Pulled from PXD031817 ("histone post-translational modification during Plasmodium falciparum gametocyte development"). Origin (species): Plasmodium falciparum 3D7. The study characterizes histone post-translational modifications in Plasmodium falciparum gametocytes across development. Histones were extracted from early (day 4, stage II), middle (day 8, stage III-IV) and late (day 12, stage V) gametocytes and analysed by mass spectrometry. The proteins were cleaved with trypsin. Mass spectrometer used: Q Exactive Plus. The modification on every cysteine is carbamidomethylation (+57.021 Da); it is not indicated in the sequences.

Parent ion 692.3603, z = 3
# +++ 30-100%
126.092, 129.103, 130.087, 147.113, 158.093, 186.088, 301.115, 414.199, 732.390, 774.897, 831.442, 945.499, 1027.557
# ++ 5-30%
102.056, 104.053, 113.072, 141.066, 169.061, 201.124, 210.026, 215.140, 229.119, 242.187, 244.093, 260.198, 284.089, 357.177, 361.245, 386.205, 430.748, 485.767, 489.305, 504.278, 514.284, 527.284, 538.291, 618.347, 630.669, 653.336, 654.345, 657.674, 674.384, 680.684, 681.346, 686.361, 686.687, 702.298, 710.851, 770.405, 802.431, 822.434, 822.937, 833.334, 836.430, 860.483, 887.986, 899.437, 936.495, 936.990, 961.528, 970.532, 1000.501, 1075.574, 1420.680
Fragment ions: 147.113 y(1); 260.198 y(2); 361.245 y(3); 489.305 y(4); 618.347 y(5); 732.390 y(6); 860.483 y(7); 430.748 y(7)++; 961.528 y(8); 1075.574 y(9); 538.291 y(9)++; 653.336 y(11)++; 1420.680 y(12); 710.851 y(12)++; 774.897 y(13)++; 831.442 y(14)++; 887.986 y(15)++; 945.499 y(16)++; 630.669 y(16)+++; 654.345 y(17)+++; 186.088 b(2); 301.115 b(3); 414.199 b(4); 527.284 b(5); 770.405 b(7); 1000.501 b(9); 129.103 y(1)-H2O; 130.087 y(1)-NH3; 242.187 y(2)-H2O; 822.434 y(14)-H2O++; 822.937 y(14)-NH3++; 936.495 y(16)-H2O++; 936.990 y(16)-NH3++; 169.061 b(2)-NH3; 284.089 b(3)-NH3; 899.437 b(16)-H2O++; 158.093 a(2); 386.205 a(4); 686.361 prec-H2O+++; 686.687 prec-NH3+++; 201.124 int. DI-CO; 215.140 int. TI; 229.119 int. DI; 244.093 int. EN; 102.056 E immonium
Leading candidate: NADILKDTENTKNEQTIK (secure, 99%)
Molecular formula: C86H147N25O34
Explained intensity: 81%
Cleavages seen: 16 of 17
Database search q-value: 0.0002
Species: Plasmodium falciparum
Residues whose order the peaks leave open: T8-E9